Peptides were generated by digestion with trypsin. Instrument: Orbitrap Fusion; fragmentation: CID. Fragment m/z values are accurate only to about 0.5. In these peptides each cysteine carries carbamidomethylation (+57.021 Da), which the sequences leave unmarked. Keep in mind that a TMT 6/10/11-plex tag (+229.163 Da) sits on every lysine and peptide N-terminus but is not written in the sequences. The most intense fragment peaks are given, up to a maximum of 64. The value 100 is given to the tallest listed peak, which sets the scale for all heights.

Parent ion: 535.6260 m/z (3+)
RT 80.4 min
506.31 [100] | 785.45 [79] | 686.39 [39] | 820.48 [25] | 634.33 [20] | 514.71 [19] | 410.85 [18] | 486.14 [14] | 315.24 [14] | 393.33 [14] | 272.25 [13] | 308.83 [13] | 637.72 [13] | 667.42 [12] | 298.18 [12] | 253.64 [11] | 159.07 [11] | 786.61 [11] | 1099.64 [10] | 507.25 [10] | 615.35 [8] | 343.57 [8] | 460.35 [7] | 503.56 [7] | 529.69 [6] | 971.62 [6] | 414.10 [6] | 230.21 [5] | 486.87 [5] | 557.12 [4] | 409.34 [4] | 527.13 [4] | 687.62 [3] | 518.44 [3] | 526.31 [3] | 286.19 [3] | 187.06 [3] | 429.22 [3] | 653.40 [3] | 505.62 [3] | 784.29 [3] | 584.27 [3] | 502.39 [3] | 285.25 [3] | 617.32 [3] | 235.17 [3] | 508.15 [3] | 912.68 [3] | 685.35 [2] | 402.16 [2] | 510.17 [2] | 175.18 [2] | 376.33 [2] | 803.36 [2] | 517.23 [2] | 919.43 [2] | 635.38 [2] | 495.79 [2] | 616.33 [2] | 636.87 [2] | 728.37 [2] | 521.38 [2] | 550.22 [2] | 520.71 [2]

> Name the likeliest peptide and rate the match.
QAWAVWQPHPR (firm)

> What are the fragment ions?
- 159.07: immonium W
- 175.18: y1+
- 253.64: y4++
- 272.25: y2+
- 393.33: b5++
- 409.34: y3+
- 410.85: y6++
- 429.22: b2+
- 460.35: y7++
- 486.14: b6++
- 495.79: y8++
- 506.31: y4+
- 507.25: y4+ iso1
- 615.35: b3+
- 616.33: b3+ iso1
- 617.32: y5-NH3+
- 634.33: y5+
- 635.38: y5+ iso1
- 667.42: b9++
- 686.39: b4+
- 785.45: b5+
- 786.61: b5+ iso1
- 820.48: y6+
- 919.43: y7+
- 971.62: b6+
- 1099.64: b7+

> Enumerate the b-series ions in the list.
b2, b3, b4, b5, b6, b7 and b9.

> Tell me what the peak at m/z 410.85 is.
You are looking at y6++ at m/z 410.85, which corresponds to the last 6 residues (WQPHPR), charge 2+.

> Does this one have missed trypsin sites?
No site was missed.